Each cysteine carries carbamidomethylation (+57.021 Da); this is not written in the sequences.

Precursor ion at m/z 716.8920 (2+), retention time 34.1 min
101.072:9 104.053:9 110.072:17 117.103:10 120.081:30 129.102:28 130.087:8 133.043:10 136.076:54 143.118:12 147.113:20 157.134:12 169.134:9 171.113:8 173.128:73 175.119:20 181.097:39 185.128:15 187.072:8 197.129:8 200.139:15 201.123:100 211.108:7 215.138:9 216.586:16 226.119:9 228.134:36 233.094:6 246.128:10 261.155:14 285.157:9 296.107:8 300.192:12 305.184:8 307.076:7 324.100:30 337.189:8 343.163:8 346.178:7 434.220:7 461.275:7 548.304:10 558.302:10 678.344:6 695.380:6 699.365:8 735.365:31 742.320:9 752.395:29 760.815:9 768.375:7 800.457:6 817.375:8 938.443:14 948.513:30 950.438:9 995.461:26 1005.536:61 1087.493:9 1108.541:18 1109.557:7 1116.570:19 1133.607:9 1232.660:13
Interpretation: TVVQGPVGFSSINK, 0.99
Mods: none; Error: -1.9 ppm; Explained intensity: 55%; Backbone bonds with an ion: 10 of 13; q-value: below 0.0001; Stretches of unproven order: T1-V2, P6-V7, S11-I12
Assigned peaks:
147.113	y1+
261.155	y2+
461.275	y4+
548.304	y5+
695.380	y6+
752.395	y7+
948.513	y9+
1005.536	y10+
1133.607	y11+
1232.660	y12+
201.123	b2+
300.192	b3+
129.102	y1-H2O+
130.087	y1-NH3+
678.344	y6-NH3+
735.365	y7-NH3+
1116.570	y11-NH3+
558.302	y11-H2O++
173.128	a2+
169.134	PV-CO internal
197.129	PV internal
200.139	VQ-CO internal
228.134	VQ internal
285.157	VQG internal
101.072	immonium Q
120.081	immonium F

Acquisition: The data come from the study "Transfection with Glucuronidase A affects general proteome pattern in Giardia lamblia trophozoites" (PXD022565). Origin (species): Giardia duodenalis assemblage B. Trophozoite pellets lysed in 8 M urea, reduced, alkylated, acetone precipitated, trypsin digested; 500 ng injected in triplicate on EASY-nLC 1000 C18 60 min gradient, Q Exactive HF, top-15 data-dependent acquisition. The sample: strain: WBC6; material: trophozoites; genotype: wild type (untransfected); medium: modified TYI-S-33. Proteolysis was carried out with trypsin. The fragmentation method was HCD, and the measurements were made on Q Exactive HF.